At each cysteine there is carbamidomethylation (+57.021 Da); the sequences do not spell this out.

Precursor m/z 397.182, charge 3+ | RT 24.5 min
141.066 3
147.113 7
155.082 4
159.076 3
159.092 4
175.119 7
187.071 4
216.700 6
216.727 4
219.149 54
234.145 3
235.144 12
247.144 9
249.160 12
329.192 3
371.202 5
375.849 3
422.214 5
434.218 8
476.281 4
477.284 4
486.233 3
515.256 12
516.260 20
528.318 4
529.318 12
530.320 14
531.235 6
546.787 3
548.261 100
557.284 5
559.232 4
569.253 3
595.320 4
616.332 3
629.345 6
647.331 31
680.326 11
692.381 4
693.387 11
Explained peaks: 147.11 [y1 +K]; 234.15 [y2 +S]; 371.20 [y3 +H]; 557.28 [y4 +W]; 486.23 [y8²⁺]; 155.08 [b2-CH4SO]; 569.25 [b6-CH4SO]; 375.85 [parent-CH4SO³⁺]; 159.09 [immonium W]
Ranked matches:
  AM[Oxidation]GEEVWHSK, 90%
Modifications: oxidation on M2; Elemental formula: C51H76N14O17S; Theoretical neutral mass: 1188.5234 Da; Explained intensity: 9%; Protein match: Neural cell adhesion molecule 1 (NCAM1, P31836); Taxon: Bos taurus; Observed mass: 1188.524 Da; Order not shown by the fragments: A1-M2, G3-V6

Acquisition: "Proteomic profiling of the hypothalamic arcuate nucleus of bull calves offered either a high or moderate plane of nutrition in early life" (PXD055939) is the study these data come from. The sample comes from Bos taurus. Experimental condition: material: hypothalamic arcuate nucleus. Digestion protease: trypsin. Which instrument and fragmentation? Q Exactive HF and HCD.